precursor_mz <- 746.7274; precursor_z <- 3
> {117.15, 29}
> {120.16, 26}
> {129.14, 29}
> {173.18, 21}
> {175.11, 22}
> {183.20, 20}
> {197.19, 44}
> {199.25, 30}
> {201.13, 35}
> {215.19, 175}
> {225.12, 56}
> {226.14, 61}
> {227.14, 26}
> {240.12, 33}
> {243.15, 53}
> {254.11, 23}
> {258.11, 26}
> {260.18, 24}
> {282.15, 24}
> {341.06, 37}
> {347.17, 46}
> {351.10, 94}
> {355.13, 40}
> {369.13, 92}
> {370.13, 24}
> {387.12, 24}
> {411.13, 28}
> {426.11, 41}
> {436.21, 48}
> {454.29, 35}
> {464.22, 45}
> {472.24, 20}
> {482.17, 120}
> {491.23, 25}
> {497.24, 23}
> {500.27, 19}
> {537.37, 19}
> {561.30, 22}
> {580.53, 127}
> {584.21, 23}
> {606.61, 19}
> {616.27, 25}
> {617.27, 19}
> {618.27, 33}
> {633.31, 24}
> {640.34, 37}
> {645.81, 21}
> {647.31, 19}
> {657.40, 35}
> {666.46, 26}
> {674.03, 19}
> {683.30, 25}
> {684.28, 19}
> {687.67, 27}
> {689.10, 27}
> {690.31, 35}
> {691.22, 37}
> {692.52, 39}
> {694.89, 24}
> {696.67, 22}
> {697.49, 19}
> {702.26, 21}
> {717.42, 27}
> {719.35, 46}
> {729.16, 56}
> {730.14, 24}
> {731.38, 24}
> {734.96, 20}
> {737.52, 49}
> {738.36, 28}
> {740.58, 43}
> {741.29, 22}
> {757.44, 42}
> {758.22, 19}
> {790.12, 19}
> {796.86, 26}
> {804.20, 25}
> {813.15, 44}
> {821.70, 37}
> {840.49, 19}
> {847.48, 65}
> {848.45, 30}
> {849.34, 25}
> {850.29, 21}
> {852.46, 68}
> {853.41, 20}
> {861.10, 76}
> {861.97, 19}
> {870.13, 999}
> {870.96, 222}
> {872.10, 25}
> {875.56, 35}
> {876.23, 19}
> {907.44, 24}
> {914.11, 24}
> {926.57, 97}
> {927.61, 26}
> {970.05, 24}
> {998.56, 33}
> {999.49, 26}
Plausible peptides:
1) ELGSLPQEAFEK[Carbamidomethyl]YQTLSLK, likely, 75%
2) ELGSLPQEAFE[Carbamidomethyl]KYQTLSLK, long shot, 15%
Organism: Mus musculus
Fragment annotation, taking the likeliest candidate: 120.16 -> imm(F), 215.19 -> a(2), 260.18 -> y(2), 347.17 -> y(3), 369.13 -> b(4)-H2O, 370.13 -> b(4)-H2O iso1, 387.12 -> b(4), 482.17 -> b(5)-H2O, 561.30 -> y(5), 580.53 -> y(14)+++, 852.46 -> y(7), 853.41 -> y(7) iso1, 870.13 -> y(14)++, 926.57 -> y(15)++

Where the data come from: Species sampled: Mus musculus. The protease used was trypsin. Peptide fragmentation: HCD. Fragment tolerance: 0.5 m/z.